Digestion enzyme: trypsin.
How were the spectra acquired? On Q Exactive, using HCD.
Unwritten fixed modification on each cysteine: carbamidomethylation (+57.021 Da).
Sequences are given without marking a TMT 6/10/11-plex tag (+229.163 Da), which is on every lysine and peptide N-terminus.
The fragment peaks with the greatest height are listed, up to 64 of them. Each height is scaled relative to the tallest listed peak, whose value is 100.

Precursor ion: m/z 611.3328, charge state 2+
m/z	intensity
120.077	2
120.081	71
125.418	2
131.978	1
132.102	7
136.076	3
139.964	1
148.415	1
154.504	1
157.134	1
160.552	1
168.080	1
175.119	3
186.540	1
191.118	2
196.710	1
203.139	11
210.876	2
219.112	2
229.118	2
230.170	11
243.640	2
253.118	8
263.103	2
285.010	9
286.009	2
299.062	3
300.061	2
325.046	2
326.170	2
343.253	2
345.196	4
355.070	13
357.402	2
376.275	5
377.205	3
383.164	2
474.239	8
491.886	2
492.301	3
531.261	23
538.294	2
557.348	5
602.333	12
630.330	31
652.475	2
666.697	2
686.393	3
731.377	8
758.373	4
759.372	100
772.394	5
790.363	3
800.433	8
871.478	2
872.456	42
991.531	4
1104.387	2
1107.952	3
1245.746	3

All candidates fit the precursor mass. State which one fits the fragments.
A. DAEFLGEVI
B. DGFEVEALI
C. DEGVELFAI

Option C: DEGVELFAI. How many b and y ions match? 2 for A, 2 for B and 8 for C.

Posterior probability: 99%
Peaks accounted for:
imm(F): 120.081
y1: 132.102
int. FA-CO: 191.118
y2: 203.139
int. FA: 219.112
int. VE: 229.118
whole tag: 230.170
b1: 345.196
b2: 474.239
b3: 531.261
precursor-H2O++: 602.333
b4: 630.330
a5: 731.377
b5: 759.372
b6: 872.456